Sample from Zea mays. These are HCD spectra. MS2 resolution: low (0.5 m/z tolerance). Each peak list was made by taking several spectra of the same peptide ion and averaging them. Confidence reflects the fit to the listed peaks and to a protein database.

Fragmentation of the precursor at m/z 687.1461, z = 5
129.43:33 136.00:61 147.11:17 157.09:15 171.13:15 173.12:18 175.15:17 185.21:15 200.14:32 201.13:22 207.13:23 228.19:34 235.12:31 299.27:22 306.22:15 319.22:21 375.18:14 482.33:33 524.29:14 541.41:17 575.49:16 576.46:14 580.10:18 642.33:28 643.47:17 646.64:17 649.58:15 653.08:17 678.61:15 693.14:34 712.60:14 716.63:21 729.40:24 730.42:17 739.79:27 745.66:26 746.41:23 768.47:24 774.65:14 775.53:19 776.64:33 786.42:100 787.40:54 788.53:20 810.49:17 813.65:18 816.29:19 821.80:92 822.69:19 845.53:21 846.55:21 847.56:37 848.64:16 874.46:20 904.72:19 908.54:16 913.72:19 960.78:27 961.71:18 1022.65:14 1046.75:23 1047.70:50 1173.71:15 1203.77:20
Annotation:
mz,ion
147.11,y1
319.22,y3
482.33,y4
642.33,y5
729.40,y6
786.42,y7
847.56,y16++
228.19,b2
908.54,b9
580.10,b11++
813.65,b16++
913.72,b18++
821.80,b24+++
845.53,b25+++
200.14,a2
136.00,immonium Y
787.40,y7 isotope
Sequence: NITHANGVTIHPAGLELSLHASIDALGSC(cam)YGDK (high)
Modifications: carbamidomethylation on C29 | Theoretical neutral mass: 3430.6940 Da | Matched intensity: 40% | Backbone bonds with an ion: 14 of 32 | Protein match: Sucrose-phosphatase 1 (SPP1, Q9FQ11)